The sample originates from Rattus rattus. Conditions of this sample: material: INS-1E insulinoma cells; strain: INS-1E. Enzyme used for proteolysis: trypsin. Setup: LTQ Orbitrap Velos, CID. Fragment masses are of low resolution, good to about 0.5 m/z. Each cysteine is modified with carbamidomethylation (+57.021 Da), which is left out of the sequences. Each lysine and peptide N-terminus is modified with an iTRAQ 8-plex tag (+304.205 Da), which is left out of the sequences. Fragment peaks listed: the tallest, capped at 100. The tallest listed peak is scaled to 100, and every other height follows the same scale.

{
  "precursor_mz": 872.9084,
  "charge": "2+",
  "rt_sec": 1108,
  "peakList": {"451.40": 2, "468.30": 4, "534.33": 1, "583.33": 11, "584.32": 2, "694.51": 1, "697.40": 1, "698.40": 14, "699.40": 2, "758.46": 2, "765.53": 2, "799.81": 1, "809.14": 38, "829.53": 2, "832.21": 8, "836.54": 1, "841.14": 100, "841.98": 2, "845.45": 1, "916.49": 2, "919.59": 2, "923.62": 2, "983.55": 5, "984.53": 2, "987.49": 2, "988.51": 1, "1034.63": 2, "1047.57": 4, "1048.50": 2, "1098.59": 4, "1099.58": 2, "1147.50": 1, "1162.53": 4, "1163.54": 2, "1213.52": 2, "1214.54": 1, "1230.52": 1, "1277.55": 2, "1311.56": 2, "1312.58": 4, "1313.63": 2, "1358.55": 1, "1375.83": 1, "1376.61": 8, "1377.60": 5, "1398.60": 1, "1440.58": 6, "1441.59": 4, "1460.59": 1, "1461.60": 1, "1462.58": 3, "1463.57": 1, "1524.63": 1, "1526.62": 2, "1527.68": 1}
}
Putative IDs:
- YDDM(ox)AACM(ox)K | 0.90
Modified residues: oxidation on M4 and oxidation on M8 | Elemental formula: C58[13C]14H117N17[15N]2O24S3 | Theoretical neutral mass: 1743.8091 Da | Precursor error: -3.9 ppm | Share of listed intensity explained: 20% | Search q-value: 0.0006 | Observed mass: 1743.802 Da | Residues whose order the peaks leave open: none
Marked peaks: b3 (698.40), b2 (583.33), y7 (1162.53), y6 (1047.57), b1 (468.30), b6 (987.49), b3 isotope (699.40), y3 (758.46), y7 isotope (1163.54), y8 (1277.55), b2 isotope (584.32), y1 (451.40), y6 isotope (1048.50), b4 (845.45), b7 (1147.50), b6 isotope (988.51)